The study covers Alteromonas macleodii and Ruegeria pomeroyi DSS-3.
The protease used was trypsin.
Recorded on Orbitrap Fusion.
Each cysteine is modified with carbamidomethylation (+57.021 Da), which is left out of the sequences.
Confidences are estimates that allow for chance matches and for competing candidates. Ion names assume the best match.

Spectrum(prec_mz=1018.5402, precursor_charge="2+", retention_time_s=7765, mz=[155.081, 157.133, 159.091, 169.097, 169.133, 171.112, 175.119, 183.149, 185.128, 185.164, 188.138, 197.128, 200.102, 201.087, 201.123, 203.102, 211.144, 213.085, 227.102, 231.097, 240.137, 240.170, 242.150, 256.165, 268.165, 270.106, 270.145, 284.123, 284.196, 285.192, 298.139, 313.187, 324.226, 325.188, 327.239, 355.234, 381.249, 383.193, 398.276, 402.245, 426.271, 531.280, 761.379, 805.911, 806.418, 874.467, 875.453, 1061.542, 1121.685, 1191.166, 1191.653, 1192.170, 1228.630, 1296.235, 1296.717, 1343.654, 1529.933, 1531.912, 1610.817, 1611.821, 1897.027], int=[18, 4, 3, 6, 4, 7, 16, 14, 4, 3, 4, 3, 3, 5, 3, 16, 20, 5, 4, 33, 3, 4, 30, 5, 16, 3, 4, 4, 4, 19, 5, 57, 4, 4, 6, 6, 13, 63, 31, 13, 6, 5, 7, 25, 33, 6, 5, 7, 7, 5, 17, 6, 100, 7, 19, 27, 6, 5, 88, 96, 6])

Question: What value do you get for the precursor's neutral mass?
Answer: It is 2035.066 Da, since (m/z − 1.00728) × 2 gives that value.

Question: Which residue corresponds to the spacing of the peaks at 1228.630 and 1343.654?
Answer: Here the gap is 115.024, a match for aspartate (D) with its residue mass of 115.027.

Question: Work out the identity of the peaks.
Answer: {"W immonium": 159.091, "y1+": 175.119, "internal ALG": 242.150, "b3+": 256.165, "internal GLP": 268.165, "internal DPA": 284.123, "internal LGL": 284.196, "a4+": 285.192, "b4+": 313.187, "internal GLPG": 325.188, "internal ALGL": 355.234, "internal LGLP": 381.249, "internal PGID": 383.193, "a5+": 398.276, "y4+": 402.245, "b5+": 426.271, "y7+": 761.379, "y15++": 805.911, "y15++ 13C": 806.418, "y8+": 874.467, "y11+": 1228.630, "y12+": 1343.654, "y15+": 1610.817, "y15+ 13C": 1611.821}

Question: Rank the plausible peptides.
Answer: AALGLPGIDPAWITEEGGLR
Reliability: confident
Could also be: none found

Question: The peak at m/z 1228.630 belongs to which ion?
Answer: Ion y11+ is the peak at m/z 1228.630: the last 11 residues (PAWITEEGGLR), charge 1+.

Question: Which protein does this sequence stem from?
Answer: Ribosomal RNA small subunit methyltransferase B, putative (SPO3376, Q5LN36, Ruegeria pomeroyi), residues 376 to 395.

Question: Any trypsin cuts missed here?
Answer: Missed sites: 0.